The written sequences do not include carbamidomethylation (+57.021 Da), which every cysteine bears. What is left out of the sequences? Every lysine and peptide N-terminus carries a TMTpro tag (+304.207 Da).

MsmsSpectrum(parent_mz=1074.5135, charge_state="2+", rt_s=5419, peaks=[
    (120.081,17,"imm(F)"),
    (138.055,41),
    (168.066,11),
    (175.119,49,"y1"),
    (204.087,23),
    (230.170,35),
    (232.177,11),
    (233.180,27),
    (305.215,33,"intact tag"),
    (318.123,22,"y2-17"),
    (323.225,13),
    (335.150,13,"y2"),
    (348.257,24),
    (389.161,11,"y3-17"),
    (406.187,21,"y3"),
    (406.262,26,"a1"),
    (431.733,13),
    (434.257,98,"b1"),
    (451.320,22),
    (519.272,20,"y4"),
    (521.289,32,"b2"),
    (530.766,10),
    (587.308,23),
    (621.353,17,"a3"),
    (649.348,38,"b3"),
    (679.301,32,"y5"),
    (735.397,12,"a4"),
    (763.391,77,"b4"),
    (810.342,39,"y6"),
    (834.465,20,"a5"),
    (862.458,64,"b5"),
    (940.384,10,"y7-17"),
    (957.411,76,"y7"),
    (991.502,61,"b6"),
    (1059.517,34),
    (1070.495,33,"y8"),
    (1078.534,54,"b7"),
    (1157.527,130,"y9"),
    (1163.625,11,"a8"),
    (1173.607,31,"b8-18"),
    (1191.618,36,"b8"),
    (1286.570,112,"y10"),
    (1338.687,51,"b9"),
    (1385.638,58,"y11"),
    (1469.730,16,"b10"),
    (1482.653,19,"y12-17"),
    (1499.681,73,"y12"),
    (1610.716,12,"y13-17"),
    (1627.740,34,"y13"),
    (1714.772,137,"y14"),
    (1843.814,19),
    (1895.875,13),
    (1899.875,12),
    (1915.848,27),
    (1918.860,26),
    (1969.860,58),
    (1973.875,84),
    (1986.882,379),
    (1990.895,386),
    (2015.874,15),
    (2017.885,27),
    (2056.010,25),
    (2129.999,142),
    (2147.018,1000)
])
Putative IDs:
#1 ESQNVESIFMCLACR | 99%
Mods: only the fixed ones | Chemical formula: C83[13C]7H147N23[15N]2O29S3 | Precursor error: -0.5 ppm | Share of listed intensity explained: 39% | Backbone bonds with an ion: 14 of 14 | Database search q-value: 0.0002

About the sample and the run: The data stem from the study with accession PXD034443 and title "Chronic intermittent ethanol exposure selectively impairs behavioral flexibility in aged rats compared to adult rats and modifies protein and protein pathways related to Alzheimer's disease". Species of origin: Rattus norvegicus. Sample conditions: material: hippocampus; time: aged (70 weeks old at start); tmt mix: ethanol gavage and water gavage rats; fraction: 4. Enzyme used for proteolysis: trypsin. Spectra were acquired on Q Exactive HF.